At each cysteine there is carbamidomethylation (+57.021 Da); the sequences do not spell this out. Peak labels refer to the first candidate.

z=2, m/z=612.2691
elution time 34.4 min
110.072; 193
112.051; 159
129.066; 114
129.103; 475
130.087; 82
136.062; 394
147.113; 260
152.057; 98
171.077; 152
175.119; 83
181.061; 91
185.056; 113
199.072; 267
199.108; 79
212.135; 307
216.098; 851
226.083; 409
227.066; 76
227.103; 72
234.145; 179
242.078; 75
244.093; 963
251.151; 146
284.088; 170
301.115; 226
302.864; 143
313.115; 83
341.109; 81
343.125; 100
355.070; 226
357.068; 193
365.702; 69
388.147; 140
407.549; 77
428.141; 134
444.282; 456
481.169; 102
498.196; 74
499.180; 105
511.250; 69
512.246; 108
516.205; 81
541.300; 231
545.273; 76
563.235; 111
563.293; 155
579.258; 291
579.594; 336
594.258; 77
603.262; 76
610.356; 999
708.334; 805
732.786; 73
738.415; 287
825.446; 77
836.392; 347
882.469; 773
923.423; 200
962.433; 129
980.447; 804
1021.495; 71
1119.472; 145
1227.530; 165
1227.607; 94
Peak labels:
147.113 → y1 +K
234.145 → y2 +S
444.282 → y4 +PL
708.334 → y6 +PS(+79.97)
836.392 → y8 +GA
923.423 → y9 +S
980.447 → y10 +G
244.093 → b2 +NE
301.115 → b3 +G
388.147 → b4 +S
516.205 → b6 +GA
129.103 → y1-H2O
130.087 → y1-NH3
594.258 → y5-NH3
610.356 → y6-H3PO4
738.415 → y8-H3PO4
825.446 → y9-H3PO4
882.469 → y10-H3PO4
962.433 → y10-H2O
226.083 → b2-H2O
227.066 → b2-NH3
284.088 → b3-NH3
428.141 → b5-NH3
498.196 → b6-H2O
499.180 → b6-NH3
216.098 → a2
603.262 → precursor-H2O^2
129.066 → GA internal
Peptide candidates:
* NEGSGAPS(+79.97)PLSK [0.99]
Molecular formula: C47H79N14O22P | Theoretical neutral mass: 1222.5231 Da | Error: +0.4 ppm | Share of listed intensity explained: 64% | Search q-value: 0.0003 | From protein: Clathrin coat assembly protein AP180 (SNAP91, O60641) | Protein's organism: Homo sapiens | Peptide ends: one end was not made by the enzyme

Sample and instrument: The sample comes from Homo sapiens. Experimental condition: material: brain tissue, entorhinal cortex; clinical group: Alzheimer's disease (Braak stage III-IV); extract: Fe(III)-IMAC phosphopeptide enrichment. Proteolysis was carried out with trypsin. Data were collected with HCD fragmentation on Q Exactive HF.